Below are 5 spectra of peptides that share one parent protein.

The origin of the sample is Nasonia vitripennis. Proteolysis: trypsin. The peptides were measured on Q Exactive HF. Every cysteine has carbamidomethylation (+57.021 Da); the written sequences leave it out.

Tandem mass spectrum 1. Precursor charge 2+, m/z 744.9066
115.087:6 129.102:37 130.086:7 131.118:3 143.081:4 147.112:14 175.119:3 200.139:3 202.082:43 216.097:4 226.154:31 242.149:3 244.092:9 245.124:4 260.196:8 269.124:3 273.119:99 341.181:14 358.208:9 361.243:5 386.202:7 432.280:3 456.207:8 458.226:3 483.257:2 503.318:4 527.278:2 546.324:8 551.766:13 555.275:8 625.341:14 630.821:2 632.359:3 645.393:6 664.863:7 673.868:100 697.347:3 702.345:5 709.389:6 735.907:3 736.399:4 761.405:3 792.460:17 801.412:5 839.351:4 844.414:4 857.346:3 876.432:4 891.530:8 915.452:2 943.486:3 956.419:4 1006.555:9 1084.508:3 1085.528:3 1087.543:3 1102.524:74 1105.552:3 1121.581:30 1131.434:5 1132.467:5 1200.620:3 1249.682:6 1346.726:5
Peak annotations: 147.112 [y1]; 260.196 [y2]; 361.243 [y3]; 432.280 [y4]; 546.324 [y5]; 645.393 [y6]; 792.460 [y7]; 891.530 [y8]; 1006.555 [y9]; 1121.581 [y10]; 1249.682 [y11]; 625.341 [y11^2+]; 1346.726 [y12]; 673.868 [y12^2+]; 709.389 [y13^2+]; 143.081 [b2]; 483.257 [b5]; 697.347 [b7]; 844.414 [b8]; 943.486 [b9]; 129.102 [y1-18]; 130.086 [y1-17]; 664.863 [y12-18^2+]; 115.087 [a2]; 735.907 [parent-18^2+]; 736.399 [parent-17^2+]; 341.181 [internal-PKD]; 456.207 [internal-PKDD]; 458.226 [internal-KDDV]; 555.275 [internal-PKDDV]; 702.345 [internal-PKDDVF]
Top hit: AAPKDDVFVNATIK
How sure: 0.99
Competing matches: none
Apparently also in the isolation window: SNAIPEDEEGSLVK (2+, m/z 744.36): 202.082 [b2]; 273.119 [b3]; 386.202 [b4]; 503.318 [y5]; 632.359 [y6]; 761.405 [y7]; 876.432 [y8]; 1102.524 [y10]

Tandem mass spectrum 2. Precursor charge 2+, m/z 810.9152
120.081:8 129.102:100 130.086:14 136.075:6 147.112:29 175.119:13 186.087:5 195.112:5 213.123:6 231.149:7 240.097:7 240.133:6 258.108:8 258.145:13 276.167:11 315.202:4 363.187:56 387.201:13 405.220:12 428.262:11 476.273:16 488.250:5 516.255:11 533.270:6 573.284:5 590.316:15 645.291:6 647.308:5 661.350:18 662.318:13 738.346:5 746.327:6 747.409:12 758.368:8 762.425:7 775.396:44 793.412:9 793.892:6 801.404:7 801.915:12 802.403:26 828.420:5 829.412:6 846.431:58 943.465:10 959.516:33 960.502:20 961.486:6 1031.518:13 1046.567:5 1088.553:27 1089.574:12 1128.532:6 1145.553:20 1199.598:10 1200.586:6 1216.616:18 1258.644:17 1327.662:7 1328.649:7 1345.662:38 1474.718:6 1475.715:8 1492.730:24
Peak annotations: 147.112 [y1]; 363.187 [y3]; 476.273 [y4]; 590.316 [y5]; 661.350 [y6]; 959.516 [y9]; 1088.553 [y10]; 1216.616 [y11]; 1492.730 [y13]; 276.167 [b2]; 405.220 [b3]; 533.270 [b4]; 662.318 [b5]; 775.396 [b6]; 846.431 [b7]; 1031.518 [b9]; 516.255 [b9^2+]; 1145.553 [b10]; 573.284 [b10^2+]; 1258.644 [b11]; 1345.662 [b12]; 1474.718 [b13]; 129.102 [y1-18]; 130.086 [y1-17]; 258.145 [y2-18]; 1199.598 [y11-17]; 1475.715 [y13-17]; 738.346 [y13-17^2+]; 387.201 [b3-18]; 645.291 [b5-17]; 758.368 [b6-17]; 828.420 [b7-18]; 829.412 [b7-17]; 943.465 [b8-17]; 1128.532 [b10-17]; 1327.662 [b12-18]; 1328.649 [b12-17]; 801.915 [parent-18^2+]; 802.403 [parent-17^2+]; 186.087 [internal-AN]; 240.097 [internal-EQ-18]; 258.108 [internal-EQ]; 120.081 [imm. F]
Top hit: KFEQELANANISEK
How sure: 0.99
Competing matches: none

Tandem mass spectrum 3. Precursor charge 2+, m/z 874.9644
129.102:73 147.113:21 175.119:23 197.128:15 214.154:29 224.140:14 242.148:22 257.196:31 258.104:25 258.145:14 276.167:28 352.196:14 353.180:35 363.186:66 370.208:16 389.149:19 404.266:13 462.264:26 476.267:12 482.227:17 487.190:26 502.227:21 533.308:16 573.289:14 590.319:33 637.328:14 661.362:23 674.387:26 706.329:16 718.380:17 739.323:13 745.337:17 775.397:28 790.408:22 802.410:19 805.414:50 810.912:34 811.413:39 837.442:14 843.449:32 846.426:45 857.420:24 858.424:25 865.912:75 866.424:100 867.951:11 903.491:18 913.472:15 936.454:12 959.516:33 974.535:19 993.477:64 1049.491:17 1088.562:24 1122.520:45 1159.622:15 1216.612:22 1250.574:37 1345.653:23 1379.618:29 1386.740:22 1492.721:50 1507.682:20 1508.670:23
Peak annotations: 147.113 [y1]; 363.186 [y3]; 476.267 [y4]; 590.319 [y5]; 775.397 [y7]; 846.426 [y8]; 959.516 [y9]; 1216.612 [y11]; 1345.653 [y12]; 1492.721 [y13]; 810.912 [y14^2+]; 257.196 [b2]; 404.266 [b3]; 533.308 [b4]; 661.362 [b5]; 790.408 [b6]; 903.491 [b7]; 974.535 [b8]; 1088.562 [b9]; 1159.622 [b10]; 637.328 [b11^2+]; 1386.740 [b12]; 129.102 [y1-18]; 258.145 [y2-18]; 573.289 [y5-17]; 802.410 [y14-17^2+]; 811.413 [y14^2+ isotope]
Top hit: KKFEQELANANISEK
How sure: 0.99
Competing matches: none
Apparently also in the isolation window: QLQEQEGMSQQSVTR (2+, m/z 874.91): 175.119 [y1]; 242.148 [b2]; 276.167 [y2]; 370.208 [b3]; 462.264 [y4]; 718.380 [y6]; 805.414 [y7]; 936.454 [y8]; 993.477 [y9]; 1122.520 [y10]; 1250.574 [y11]; 1379.618 [y12]; 1507.682 [y13]

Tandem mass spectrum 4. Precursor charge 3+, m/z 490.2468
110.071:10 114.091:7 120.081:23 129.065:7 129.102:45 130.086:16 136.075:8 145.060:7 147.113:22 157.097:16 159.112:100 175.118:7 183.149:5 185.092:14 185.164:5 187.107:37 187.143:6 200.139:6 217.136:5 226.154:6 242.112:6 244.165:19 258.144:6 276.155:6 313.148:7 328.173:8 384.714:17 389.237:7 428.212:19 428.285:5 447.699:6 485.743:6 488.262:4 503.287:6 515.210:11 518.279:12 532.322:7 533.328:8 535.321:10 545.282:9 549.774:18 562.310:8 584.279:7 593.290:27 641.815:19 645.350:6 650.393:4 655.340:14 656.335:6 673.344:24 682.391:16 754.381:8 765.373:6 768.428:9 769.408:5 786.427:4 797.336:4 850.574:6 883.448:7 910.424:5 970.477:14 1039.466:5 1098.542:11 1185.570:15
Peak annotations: 147.113 [y1]; 276.155 [y2]; 389.237 [y3]; 518.279 [y4]; 655.340 [y5]; 328.173 [y5^2+]; 768.428 [y6]; 384.714 [y6^2+]; 883.448 [y7]; 970.477 [y8]; 485.743 [y8^2+]; 1098.542 [y10]; 549.774 [y10^2+]; 1185.570 [y11]; 593.290 [y11^2+]; 641.815 [y12^2+]; 187.107 [b2]; 428.212 [b5]; 129.102 [y1-18]; 130.086 [y1-17]; 258.144 [y2-18]; 584.279 [y11-18^2+]; 159.112 [a2]; 129.065 [internal-GA]; 145.060 [internal-SG]; 157.097 [internal-PS-28]; 185.092 [internal-PS]; 242.112 [internal-PSG]; 313.148 [internal-PSGA]; 515.210 [internal-PSGASD]; 110.071 [imm. H]
Top hit: SVPSGASDLHELEK
How sure: 0.99
Competing matches: none

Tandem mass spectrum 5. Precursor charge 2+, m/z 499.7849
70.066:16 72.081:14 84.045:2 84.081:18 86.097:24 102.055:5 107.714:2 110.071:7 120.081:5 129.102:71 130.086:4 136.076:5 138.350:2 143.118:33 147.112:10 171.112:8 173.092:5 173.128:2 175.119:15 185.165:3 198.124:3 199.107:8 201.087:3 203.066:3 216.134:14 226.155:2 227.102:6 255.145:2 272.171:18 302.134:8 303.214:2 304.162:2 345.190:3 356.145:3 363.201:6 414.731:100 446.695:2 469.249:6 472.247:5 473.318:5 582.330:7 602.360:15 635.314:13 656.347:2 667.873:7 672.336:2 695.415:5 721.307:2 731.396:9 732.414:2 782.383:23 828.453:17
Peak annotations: 175.119 [y1]; 303.214 [y2]; 473.318 [y4]; 602.360 [y5]; 731.396 [y6]; 828.453 [y7]; 414.731 [y7^2+]; 171.112 [b2]; 143.118 [a2]; 173.092 [internal-EA-28]; 199.107 [internal-PE-28]; 201.087 [internal-EA]; 227.102 [internal-PE]; 356.145 [internal-PEE]; 70.066 [imm. P]; 72.081 [imm. V]; 84.045 [imm. E-18]; 84.081 [imm. K-17]; 86.097 [imm. L/I]; 102.055 [imm. E]
Top hit: GIPEEAVKR
How sure: 0.99
Competing matches: none
Apparently also in the isolation window: SKFYAEPR (2+, m/z 499.26): 216.134 [b2]; 272.171 [y2]; 363.201 [b3]; 472.247 [y4]; 635.314 [y5]; 782.383 [y6]

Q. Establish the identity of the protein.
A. MICOS complex subunit MIC60 (100123668, A0A7M7LUE4).

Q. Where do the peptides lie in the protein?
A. SVPSGASDLHELEK (222-235), KKFEQELANANISEK (344-358), KFEQELANANISEK (345-358), AAPKDDVFVNATIK (587-600), GIPEEAVKR (601-609).

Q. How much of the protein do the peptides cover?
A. In residues: 52 of 755, or 7%.